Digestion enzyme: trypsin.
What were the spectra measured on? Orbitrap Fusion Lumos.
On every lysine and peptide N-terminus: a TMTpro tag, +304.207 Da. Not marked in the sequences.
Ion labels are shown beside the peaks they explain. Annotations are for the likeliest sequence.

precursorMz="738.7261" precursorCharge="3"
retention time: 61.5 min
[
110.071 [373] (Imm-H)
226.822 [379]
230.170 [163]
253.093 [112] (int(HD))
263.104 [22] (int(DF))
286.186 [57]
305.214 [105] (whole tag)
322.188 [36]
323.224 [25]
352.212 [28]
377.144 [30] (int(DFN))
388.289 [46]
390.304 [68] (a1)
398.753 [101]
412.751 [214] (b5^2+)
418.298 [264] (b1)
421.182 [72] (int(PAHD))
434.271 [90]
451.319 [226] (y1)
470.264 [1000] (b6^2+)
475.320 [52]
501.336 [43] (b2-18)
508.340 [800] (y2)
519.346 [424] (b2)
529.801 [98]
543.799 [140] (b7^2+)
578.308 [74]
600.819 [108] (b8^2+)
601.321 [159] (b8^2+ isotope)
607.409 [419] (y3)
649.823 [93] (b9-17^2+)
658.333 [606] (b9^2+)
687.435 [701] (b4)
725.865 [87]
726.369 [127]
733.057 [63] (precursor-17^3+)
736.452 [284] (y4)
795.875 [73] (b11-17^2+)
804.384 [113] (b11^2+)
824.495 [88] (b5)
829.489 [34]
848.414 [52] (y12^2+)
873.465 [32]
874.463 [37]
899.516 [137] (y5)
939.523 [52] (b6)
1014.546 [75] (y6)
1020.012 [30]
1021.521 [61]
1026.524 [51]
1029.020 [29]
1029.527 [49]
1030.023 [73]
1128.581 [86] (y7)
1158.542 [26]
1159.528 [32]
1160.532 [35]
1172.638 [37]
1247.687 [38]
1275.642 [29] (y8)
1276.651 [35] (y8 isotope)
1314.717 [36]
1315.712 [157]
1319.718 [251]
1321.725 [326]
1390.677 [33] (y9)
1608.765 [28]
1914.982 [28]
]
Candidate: ITPAHDFNDYEVGK, probability 99%
Elemental formula: C88[13C]14H154N20[15N]4O30 | Matched intensity: 72% | Bond coverage: 12 of 13 | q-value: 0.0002